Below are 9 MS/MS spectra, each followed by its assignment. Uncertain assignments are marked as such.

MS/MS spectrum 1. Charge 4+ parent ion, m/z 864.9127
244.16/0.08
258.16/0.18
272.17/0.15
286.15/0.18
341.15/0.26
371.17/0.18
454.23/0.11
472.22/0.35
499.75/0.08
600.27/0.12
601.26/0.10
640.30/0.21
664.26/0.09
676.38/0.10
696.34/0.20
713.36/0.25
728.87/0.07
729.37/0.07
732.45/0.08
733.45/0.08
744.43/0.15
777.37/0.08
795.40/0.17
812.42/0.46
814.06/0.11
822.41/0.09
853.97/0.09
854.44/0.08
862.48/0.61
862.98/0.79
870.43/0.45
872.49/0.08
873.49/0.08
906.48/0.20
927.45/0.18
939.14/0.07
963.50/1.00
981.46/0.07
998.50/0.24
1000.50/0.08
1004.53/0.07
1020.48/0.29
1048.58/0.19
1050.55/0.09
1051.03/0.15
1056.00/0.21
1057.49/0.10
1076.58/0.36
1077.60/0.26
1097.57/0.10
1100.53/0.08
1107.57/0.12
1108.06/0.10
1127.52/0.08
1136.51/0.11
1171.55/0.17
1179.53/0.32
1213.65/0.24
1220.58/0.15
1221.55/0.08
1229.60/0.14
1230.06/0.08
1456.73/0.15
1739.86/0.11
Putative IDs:
  GDKNANIVWVSC(cam)AGENPADNEHIGPINYFPR at M+2 (confident, 99%)
Molecular formula: C151H224N44O48S
Backbone bonds with an ion: 16 of 30
Order not fixed by the main ion series: G1-N6, S11-C12, G14-E15, P17-D19, N20-E21, P25-I26, N27-F29, P30-R31
Interpreted peaks:
m/z 963.50: y8
m/z 812.42: b8
m/z 870.43: y15^2
m/z 1076.58: y9
m/z 1179.53: y21^2
m/z 1020.48: y18^2
m/z 341.15: internal-ENP
m/z 713.36: b7
m/z 998.50: b9
m/z 1213.65: y10
m/z 1056.00: y19^2
m/z 906.48: y7
m/z 696.34: y5
m/z 927.45: y16^2
m/z 286.15: internal-VW
m/z 258.16: internal-VW-CO
m/z 795.40: b8-NH3
m/z 1456.73: y12
m/z 272.17: y2
m/z 600.27: b6
m/z 1739.86: y15
m/z 1097.57: b10
m/z 664.26: internal-PADNEH
m/z 777.37: y13-H2O^2
m/z 499.75: b9^2
m/z 729.37: y12^2 iso1
m/z 728.87: y12^2
m/z 981.46: b9-NH3

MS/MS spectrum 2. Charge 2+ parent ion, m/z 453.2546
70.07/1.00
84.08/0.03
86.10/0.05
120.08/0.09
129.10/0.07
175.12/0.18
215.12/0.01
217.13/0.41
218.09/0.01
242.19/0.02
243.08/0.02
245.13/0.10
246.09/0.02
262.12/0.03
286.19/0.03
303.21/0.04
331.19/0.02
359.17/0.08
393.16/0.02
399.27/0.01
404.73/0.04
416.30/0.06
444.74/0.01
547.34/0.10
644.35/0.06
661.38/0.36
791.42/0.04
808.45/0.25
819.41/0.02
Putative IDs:
  PFNMLKR (confident, 99%)
Molecular formula: C41H68N12O9S
Backbone bonds with an ion: 6 of 6
Termini: one end was not made by the enzyme
Order not fixed by the main ion series: none
Interpreted peaks:
m/z 70.07: immonium P
m/z 217.13: a2
m/z 661.38: y5
m/z 808.45: y6
m/z 175.12: y1
m/z 245.13: b2
m/z 547.34: y4
m/z 120.08: immonium F
m/z 359.17: b3
m/z 416.30: y3
m/z 644.35: y5-NH3
m/z 86.10: immonium L/I
m/z 404.73: y6^2
m/z 303.21: y2
m/z 791.42: y6-NH3
m/z 262.12: internal-FN
m/z 286.19: y2-NH3
m/z 84.08: immonium K-NH3
m/z 246.09: internal-NM
m/z 393.16: internal-FNM
m/z 331.19: y5^2
m/z 242.19: internal-LK
m/z 399.27: y3-NH3
m/z 444.74: precursor-NH3^2
m/z 218.09: internal-NM-CO

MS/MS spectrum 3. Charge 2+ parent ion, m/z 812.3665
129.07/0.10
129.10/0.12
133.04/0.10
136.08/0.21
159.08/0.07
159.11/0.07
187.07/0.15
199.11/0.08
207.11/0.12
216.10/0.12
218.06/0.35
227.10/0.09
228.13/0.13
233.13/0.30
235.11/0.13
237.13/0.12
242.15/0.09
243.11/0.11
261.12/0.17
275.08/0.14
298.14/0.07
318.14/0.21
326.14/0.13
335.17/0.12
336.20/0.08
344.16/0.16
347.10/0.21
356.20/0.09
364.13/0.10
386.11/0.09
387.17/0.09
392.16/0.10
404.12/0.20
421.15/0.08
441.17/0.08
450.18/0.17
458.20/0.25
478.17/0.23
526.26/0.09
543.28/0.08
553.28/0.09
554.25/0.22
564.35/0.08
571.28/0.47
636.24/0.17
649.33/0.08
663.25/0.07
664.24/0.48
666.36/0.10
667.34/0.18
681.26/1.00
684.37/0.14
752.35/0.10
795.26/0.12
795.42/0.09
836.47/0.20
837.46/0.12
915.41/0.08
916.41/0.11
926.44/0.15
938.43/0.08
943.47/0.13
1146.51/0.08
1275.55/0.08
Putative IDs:
  SFIETEYAAAC(cam)FGR at M+2 (doubtful, 35%)
  anything else (leaning, 65%)
Interpreted peaks:
m/z 136.08: immonium Y
m/z 235.11: b2
m/z 207.11: a2
m/z 916.41: y8 iso1
m/z 133.04: immonium C(cam)
m/z 752.35: y7
m/z 915.41: y8

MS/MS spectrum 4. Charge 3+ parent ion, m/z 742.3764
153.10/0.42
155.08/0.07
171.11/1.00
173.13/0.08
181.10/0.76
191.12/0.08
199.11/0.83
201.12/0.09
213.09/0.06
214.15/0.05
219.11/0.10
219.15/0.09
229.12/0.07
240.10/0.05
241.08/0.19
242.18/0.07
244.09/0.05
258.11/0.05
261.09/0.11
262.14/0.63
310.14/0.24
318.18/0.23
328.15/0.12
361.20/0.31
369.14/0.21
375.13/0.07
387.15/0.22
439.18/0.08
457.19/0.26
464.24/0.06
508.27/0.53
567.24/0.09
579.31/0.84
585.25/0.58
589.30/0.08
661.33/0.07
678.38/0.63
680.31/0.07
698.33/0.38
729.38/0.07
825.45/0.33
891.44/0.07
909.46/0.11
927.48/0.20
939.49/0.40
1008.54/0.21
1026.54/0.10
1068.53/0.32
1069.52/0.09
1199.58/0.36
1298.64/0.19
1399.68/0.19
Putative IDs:
  (+26)-ATEEQLKTVMENFVAFVDK (fairly confident, 90%)
Backbone bonds with an ion: 16 of 18
Order not fixed by the main ion series: A1-T2, D18-K19
Interpreted peaks:
m/z 171.11: a2
m/z 579.31: y5
m/z 199.11: b2
m/z 181.10: b2-H2O
m/z 678.38: y6
m/z 262.14: y2
m/z 585.25: b5
m/z 508.27: y4
m/z 939.49: y8
m/z 698.33: b6
m/z 1199.58: y10
m/z 825.45: y7
m/z 1068.53: y9
m/z 361.20: y3
m/z 457.19: b4
m/z 310.14: b3-H2O
m/z 318.18: internal-FVA
m/z 387.15: internal-EEQ
m/z 369.14: internal-EEQ-H2O
m/z 1008.54: b9-H2O
m/z 927.48: b8
m/z 1399.68: y12
m/z 1298.64: y11
m/z 328.15: b3
m/z 909.46: b8-H2O
m/z 261.09: internal-ME
m/z 219.11: internal-AF
m/z 1026.54: b9
m/z 201.12: internal-TV
m/z 567.24: b5-H2O
m/z 191.12: internal-AF-CO
m/z 173.13: internal-TV-CO
m/z 439.18: b4-H2O
m/z 375.13: internal-MEN
m/z 242.18: internal-LK
m/z 464.24: b8^2
m/z 258.11: internal-EQ
m/z 240.10: internal-EQ-H2O
m/z 244.09: internal-EN

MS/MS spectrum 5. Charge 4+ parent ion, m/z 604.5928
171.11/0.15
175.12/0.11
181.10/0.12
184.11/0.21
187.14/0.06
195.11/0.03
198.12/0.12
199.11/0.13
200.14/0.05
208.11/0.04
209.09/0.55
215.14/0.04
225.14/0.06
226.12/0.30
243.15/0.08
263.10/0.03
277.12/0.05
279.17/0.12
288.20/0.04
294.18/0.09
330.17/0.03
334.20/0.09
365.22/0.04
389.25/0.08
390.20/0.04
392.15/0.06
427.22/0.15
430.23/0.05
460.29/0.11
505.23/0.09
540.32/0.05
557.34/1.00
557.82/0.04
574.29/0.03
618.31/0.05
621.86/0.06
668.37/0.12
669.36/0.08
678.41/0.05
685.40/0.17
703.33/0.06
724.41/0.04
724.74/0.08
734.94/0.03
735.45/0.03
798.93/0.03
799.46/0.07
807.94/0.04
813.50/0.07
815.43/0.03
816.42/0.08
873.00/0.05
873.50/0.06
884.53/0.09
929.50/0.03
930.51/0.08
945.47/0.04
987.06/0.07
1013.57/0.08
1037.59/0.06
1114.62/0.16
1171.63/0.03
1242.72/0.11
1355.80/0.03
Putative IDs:
  NKPTLDFELIKTEAKQPATLR at M+2 (confident, 99%)
Molecular formula: C108H181N29O33
Backbone bonds with an ion: 19 of 20
Order not fixed by the main ion series: N1-K2
Interpreted peaks:
m/z 557.34: y5
m/z 226.12: b2-NH3
m/z 685.40: y6
m/z 1114.62: y10
m/z 427.22: internal-PTLD
m/z 171.11: internal-PT-CO
m/z 199.11: internal-PT
m/z 181.10: internal-PT-H2O
m/z 279.17: y5^2
m/z 668.37: y6-NH3
m/z 1242.72: y11
m/z 175.12: y1
m/z 460.29: y4
m/z 334.20: y6-H2O^2
m/z 505.23: internal-LDFE
m/z 884.53: y8
m/z 816.42: b7
m/z 669.36: b6
m/z 930.51: y16^2
m/z 1013.57: y9
m/z 724.74: y19^3 iso1
m/z 389.25: y3
m/z 243.15: b2
m/z 813.50: y7
m/z 987.06: y17^2
m/z 225.14: b2-H2O
m/z 187.14: internal-TL-CO
m/z 621.86: y11^2
m/z 392.15: internal-DFE
m/z 703.33: internal-PTLDFE
m/z 1037.59: y18^2
m/z 873.50: y15^2 iso1
m/z 430.23: internal-KTEA
m/z 540.32: y5-NH3
m/z 200.14: internal-AK
m/z 678.41: y12^2
m/z 277.12: internal-FE
m/z 873.00: y15^2
m/z 288.20: y2
m/z 945.47: b8
m/z 390.20: internal-FEL
m/z 724.41: y19^3
m/z 215.14: internal-TL
m/z 557.82: y10^2
m/z 330.17: internal-TLD
m/z 734.94: y13^2
m/z 1355.80: y12
m/z 263.10: internal-DF
m/z 574.29: internal-PTLDF
m/z 1171.63: b10

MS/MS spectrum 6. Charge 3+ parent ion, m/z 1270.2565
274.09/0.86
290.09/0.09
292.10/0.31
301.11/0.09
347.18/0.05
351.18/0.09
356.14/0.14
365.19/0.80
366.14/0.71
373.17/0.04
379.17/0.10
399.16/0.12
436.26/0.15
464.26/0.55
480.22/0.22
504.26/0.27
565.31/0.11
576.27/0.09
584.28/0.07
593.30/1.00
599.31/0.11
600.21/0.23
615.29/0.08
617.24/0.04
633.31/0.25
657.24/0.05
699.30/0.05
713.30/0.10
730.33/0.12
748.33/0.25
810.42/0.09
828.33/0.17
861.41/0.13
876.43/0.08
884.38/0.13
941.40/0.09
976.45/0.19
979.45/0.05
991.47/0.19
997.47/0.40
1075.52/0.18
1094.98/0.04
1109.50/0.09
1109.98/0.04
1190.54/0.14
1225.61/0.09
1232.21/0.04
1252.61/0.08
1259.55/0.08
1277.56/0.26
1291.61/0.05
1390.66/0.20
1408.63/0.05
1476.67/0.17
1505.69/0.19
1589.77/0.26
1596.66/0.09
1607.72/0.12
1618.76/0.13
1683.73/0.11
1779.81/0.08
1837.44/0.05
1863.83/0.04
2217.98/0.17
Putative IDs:
  IHNVEPWDGKDGQLPEEEDIDLSDVDLDEKDEL at M+2 (confident, 99%)
Molecular formula: C163H248N40O65
Backbone bonds with an ion: 19 of 32
Order not fixed by the main ion series: I1-N3, P6-W7, G9-D11, G12-Q13, P15-D19, K30-L33
Interpreted peaks:
m/z 593.30: b5
m/z 365.19: b3
m/z 464.26: b4
m/z 504.26: y4
m/z 1589.77: b14
m/z 1277.56: y11
m/z 633.31: y5
m/z 748.33: y6
m/z 600.21: internal-PEEED
m/z 480.22: y8-NH3^2
m/z 1390.66: y12
m/z 991.47: b8
m/z 1505.69: y13
m/z 976.45: y8
m/z 1075.52: y9
m/z 2217.98: y19
m/z 1476.67: b13
m/z 436.26: a4
m/z 1190.54: y10
m/z 356.14: internal-PEE
m/z 861.41: y7
m/z 1618.76: y14
m/z 399.16: internal-PWD
m/z 1607.72: y28^2
m/z 730.33: y6-H2O
m/z 565.31: a5
m/z 713.30: internal-PEEEDI
m/z 351.18: internal-HNV
m/z 576.27: b5-NH3
m/z 301.11: internal-DGQ
m/z 1109.50: y19^2
m/z 876.43: b7
m/z 1259.55: y11-H2O
m/z 615.29: y5-H2O
m/z 584.28: internal-PWDGK
m/z 347.18: b3-H2O
m/z 1408.63: y25^2
m/z 1291.61: b11
m/z 373.17: internal-DEK
m/z 1094.98: b19^2

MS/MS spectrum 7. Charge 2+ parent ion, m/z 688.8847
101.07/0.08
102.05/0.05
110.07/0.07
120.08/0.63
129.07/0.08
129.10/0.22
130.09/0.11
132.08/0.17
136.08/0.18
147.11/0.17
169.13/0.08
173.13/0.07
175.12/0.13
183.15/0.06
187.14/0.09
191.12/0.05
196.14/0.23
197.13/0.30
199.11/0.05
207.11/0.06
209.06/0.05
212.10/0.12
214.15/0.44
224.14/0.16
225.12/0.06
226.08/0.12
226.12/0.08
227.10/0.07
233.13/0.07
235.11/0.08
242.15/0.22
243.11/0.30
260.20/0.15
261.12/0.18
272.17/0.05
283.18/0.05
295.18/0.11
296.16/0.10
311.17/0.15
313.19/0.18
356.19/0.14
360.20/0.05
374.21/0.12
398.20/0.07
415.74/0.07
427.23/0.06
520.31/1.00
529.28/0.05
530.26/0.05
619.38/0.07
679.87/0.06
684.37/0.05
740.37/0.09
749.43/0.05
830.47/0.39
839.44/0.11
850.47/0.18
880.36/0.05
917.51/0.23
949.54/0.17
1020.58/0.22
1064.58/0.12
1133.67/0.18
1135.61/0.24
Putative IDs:
  NQLAVTYLLANR at M+1 (fairly confident, 90%)
Molecular formula: C61H102N18O18
Backbone bonds with an ion: 7 of 11
Order not fixed by the main ion series: N1-Q2, Y7-L9, A10-N11
Interpreted peaks:
m/z 243.11: b2
m/z 1020.58: y9
m/z 136.08: immonium Y
m/z 1133.67: y10
m/z 850.47: y7
m/z 949.54: y8
m/z 356.19: b3
m/z 175.12: y1
m/z 226.08: b2-NH3
m/z 101.07: immonium Q
m/z 427.23: b4
m/z 679.87: precursor-NH3^2
m/z 749.43: y6
m/z 360.20: y3

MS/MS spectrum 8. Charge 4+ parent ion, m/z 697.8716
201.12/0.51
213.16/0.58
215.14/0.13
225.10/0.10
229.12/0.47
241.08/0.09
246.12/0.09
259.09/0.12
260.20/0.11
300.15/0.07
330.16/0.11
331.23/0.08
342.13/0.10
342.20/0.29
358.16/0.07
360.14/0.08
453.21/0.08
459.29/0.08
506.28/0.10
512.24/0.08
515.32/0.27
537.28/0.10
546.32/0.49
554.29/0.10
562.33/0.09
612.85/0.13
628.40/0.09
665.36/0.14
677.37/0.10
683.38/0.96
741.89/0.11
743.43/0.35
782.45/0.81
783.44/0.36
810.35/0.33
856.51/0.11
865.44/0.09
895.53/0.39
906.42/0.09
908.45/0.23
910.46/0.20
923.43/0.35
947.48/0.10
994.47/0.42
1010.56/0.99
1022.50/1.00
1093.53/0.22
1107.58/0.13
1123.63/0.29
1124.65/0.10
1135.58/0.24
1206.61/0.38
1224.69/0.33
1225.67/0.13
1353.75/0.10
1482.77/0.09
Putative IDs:
  VIEVSHWGNIAVEETIDIVHSGAALK at M+1 (confident, 99%)
Molecular formula: C125H199N33O39
Backbone bonds with an ion: 19 of 25
Order not fixed by the main ion series: V1-I2, V4-H6, W7-G8, G22-A23, L25-K26
Interpreted peaks:
m/z 1022.50: b9
m/z 1010.56: y10
m/z 683.38: y7
m/z 782.45: y8
m/z 213.16: b2
m/z 201.12: internal-EV-CO
m/z 546.32: y6
m/z 229.12: internal-EV
m/z 895.53: y9
m/z 1206.61: b11
m/z 1224.69: y12
m/z 342.20: b3
m/z 1123.63: y11
m/z 1135.58: b10
m/z 908.45: b8
m/z 665.36: b6
m/z 612.85: y12^2
m/z 215.14: internal-TI
m/z 259.09: internal-EE
m/z 330.16: internal-TID
m/z 741.89: y14^2
m/z 260.20: y2
m/z 1353.75: y13
m/z 677.37: y13^2
m/z 225.10: internal-SH
m/z 342.13: internal-EET-H2O
m/z 562.33: y11^2
m/z 1482.77: y14
m/z 241.08: internal-EE-H2O
m/z 459.29: y5
m/z 360.14: internal-EET
m/z 331.23: y3
m/z 453.21: internal-EVSH
m/z 358.16: internal-VEE
m/z 300.15: internal-AVE

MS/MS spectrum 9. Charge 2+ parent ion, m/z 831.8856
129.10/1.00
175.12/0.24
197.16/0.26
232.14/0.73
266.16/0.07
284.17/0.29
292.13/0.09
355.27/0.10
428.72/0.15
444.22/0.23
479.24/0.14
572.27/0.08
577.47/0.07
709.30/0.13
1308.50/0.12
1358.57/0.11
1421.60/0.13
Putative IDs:
  KIISEEDEM(ox)QPN(deam)GR (fairly confident, 90%)
Molecular formula: C67H111N19O28S
Backbone bonds with an ion: 6 of 13
Order not fixed by the main ion series: K1-I2, S4-M9, P11-N12
Interpreted peaks:
m/z 232.14: y2
m/z 175.12: y1
m/z 444.22: y4
m/z 1421.60: y12
m/z 1308.50: y11
m/z 355.27: b3
m/z 572.27: y5

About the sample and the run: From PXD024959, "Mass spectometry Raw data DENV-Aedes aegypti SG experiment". Species listed for the study: Aedes aegypti and Dengue virus. DENV2 virions grown in C6/36 cells, sucrose-gradient purified, incubated 1 h at 30 °C with or without salivary gland extract, re-purified, heat inactivated, precipitated, trypsin digested; LC-MS/MS on Orbitrap; Mascot/Scaffold search. The protease used was trypsin.